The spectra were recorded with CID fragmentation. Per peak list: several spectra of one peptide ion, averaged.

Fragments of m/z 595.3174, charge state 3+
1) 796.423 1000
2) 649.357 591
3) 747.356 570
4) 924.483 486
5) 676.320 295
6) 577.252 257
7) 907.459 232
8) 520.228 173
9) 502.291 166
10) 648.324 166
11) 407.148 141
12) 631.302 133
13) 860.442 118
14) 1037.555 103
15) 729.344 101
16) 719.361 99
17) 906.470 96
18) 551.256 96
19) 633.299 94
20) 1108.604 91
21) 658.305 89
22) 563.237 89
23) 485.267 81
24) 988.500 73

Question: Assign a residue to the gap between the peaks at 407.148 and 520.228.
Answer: A gap of 113.080 fits leucine or isoleucine (L/I), residue mass 113.084.

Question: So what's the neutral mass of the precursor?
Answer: With 1.00728 as the proton mass, (m/z − 1.00728) × 3 = 1782.930 Da.

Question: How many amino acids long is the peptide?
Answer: 16 residues in total.

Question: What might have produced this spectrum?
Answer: YGDALGVALQFFQVQK (0.99)

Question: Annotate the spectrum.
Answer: 796.423 -> y6; 649.357 -> y5; 747.356 -> b8; 924.483 -> y7; 676.320 -> b7; 577.252 -> b6; 907.459 -> y7-NH3; 520.228 -> b5; 502.291 -> y4; 648.324 -> a7; 407.148 -> b4; 860.442 -> b9; 1037.555 -> y8; 729.344 -> b8-H2O; 719.361 -> a8; 551.256 -> QFFQ internal; 1108.604 -> y9; 658.305 -> b7-H2O; 485.267 -> y4-NH3; 988.500 -> b10

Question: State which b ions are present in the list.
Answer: b4, b5, b6, b7, b8, b9 and b10.